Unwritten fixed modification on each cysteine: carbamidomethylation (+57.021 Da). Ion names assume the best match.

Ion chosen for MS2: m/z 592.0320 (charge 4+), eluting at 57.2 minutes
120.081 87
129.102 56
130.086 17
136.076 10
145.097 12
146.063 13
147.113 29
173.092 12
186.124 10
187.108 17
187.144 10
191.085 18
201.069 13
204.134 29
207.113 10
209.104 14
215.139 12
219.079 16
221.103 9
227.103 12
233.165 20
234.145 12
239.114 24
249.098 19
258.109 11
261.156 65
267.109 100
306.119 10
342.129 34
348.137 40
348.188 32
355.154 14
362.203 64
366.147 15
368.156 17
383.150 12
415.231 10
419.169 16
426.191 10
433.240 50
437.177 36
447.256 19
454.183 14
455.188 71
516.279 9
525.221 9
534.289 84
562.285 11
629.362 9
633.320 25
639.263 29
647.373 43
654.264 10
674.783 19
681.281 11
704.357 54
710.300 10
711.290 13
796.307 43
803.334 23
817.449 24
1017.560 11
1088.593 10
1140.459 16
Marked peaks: y1 at 147.11, y2 at 204.13, y3 at 261.16, y4 at 362.20, y5 at 433.24, y6 at 534.29, y7 at 647.37, y11 at 1017.56, y12 at 1088.59, y18 3+ at 562.29, b2 at 267.11, b3 at 368.16, b4 at 455.19, b6 at 681.28, b7 at 796.31, b11 at 1140.46, b12 2+ at 639.26, b13 2+ at 674.78, b14 2+ at 710.30, b16 2+ at 803.33, y1-H2O at 129.10, y1-NH3 at 130.09, y2-H2O at 186.12, y2-NH3 at 187.11, y4-NH3 2+ at 173.09, y5-H2O at 415.23, y6-H2O at 516.28, y7-H2O at 629.36, b2-H2O at 249.10, b4-H2O at 437.18, a2 at 239.11, internal-LT-CO at 187.14, internal-HA at 209.10, internal-LT at 215.14, internal-PE at 227.10, internal-AEG at 258.11, internal-PED at 342.13, internal-GGMH at 383.15
Candidate: HETSPEDVGGMHAAEGILTATGGK
Est. probability: 0.99
Modified residues: none
Calculated mass: 2364.1016 Da
Error: -1.1 ppm
Share of listed intensity explained: 67%
Protein match: Pyruvate, phosphate dikinase (ppdK, Q73MK7)
Location: 446-469
Precursor neutral mass: 2364.099 Da
Order taken from the database: H1-E2, P5-E6, V8-M11, E15-G16

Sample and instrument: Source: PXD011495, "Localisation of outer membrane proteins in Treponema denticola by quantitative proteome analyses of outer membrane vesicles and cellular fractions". Taxon: Treponema denticola ATCC 35405. The sample: strain: ATCC 35405. Protein cleavage by trypsin. The instrument was Q Exactive.